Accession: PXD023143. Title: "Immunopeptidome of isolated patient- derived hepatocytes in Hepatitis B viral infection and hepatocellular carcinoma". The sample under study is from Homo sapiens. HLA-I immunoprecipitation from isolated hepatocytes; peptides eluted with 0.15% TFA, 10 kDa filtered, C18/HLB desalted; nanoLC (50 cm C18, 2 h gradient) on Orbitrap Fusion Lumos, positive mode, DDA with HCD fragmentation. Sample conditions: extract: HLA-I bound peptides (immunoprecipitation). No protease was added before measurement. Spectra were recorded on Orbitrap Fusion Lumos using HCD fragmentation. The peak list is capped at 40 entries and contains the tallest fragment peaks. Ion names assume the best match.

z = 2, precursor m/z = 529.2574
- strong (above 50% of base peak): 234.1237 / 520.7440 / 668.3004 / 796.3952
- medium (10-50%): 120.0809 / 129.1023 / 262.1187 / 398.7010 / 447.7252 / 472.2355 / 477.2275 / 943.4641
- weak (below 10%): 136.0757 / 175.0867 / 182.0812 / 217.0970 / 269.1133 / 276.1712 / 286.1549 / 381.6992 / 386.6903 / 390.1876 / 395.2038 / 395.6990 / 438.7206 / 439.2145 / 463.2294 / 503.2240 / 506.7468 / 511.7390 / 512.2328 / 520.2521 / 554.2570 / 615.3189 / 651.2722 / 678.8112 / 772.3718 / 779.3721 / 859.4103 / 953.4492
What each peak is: 182.0812 y1 +Y, 269.1133 y2 +S, 554.2570 y4 +RE, 668.3004 y5 +N, 796.3952 y6 +K, 398.7010 y6(2+), 943.4641 y7 +F, 472.2355 y7(2+), 262.1187 b2 +NF, 395.2038 b6(2+), 438.7206 b7(2+) +S, 651.2722 y5-17, 779.3721 y6-17, 390.1876 y6-17(2+), 463.2294 y7-18(2+), 772.3718 b6-17, 386.6903 b6-17(2+), 859.4103 b7-17, 234.1237 a2, 520.2521 prec-18(2+), 520.7440 prec-17(2+), 276.1712 internal FK, 120.0809 immonium F, 136.0757 immonium Y
Suggested sequence: NFKNRESY (99%)
Calculated monoisotopic mass: 1056.4989 Da | Share of listed intensity explained: 77% | Backbone bonds with an ion: 6 of 7 | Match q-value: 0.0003 | From protein: Rho GTPase-activating protein 7 (DLC1, Q96QB1) | Stretches of unproven order: R5-E6